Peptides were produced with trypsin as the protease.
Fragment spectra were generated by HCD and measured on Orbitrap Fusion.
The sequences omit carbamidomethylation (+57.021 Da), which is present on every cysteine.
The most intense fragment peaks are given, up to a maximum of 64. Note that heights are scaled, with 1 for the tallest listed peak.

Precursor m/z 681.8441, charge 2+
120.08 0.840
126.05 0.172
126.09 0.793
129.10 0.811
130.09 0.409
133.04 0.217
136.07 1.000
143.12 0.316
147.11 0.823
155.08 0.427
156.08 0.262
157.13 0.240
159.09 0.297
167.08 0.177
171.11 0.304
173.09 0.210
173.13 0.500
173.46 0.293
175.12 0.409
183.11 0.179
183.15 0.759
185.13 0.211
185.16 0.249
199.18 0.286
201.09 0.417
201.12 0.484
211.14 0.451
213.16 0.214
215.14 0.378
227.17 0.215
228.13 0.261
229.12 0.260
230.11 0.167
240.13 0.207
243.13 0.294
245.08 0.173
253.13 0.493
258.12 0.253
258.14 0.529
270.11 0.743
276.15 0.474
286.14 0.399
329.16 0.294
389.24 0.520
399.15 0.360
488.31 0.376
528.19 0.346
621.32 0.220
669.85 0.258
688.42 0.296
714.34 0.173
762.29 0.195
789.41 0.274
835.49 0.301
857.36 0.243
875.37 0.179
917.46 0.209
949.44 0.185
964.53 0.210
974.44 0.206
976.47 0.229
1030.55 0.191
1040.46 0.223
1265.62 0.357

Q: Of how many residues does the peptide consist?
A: Length: 12 residues.

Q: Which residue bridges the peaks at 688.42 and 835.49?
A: Gap of 147.07 observed, consistent with residue mass 147.07 for phenylalanine (F).

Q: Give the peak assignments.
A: 147.11 (y1 +K), 276.15 (y2 +E), 389.24 (y3 +L), 488.31 (y4 +V), 688.42 (y6 +SI), 835.49 (y7 +F), 964.53 (y8 +E), 1265.62 (y11 +GDE), 155.08 (b2 +PG), 270.11 (b3 +D), 399.15 (b4 +E), 528.19 (b5 +E), 762.29 (b7 +FS), 875.37 (b8 +I), 974.44 (b9 +V), 129.10 (y1-H2O), 130.09 (y1-NH3), 258.14 (y2-H2O), 857.36 (b8-H2O), 120.08 (imm. F)

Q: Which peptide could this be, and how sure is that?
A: {"PGDEEFSIVLEK": "99%"}

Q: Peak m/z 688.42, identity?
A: m/z 688.42 is y6: the last 6 residues (SIVLEK), charge 1+.

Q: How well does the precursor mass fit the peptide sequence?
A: Error +1.6 ppm vs. calculated m/z 681.8430.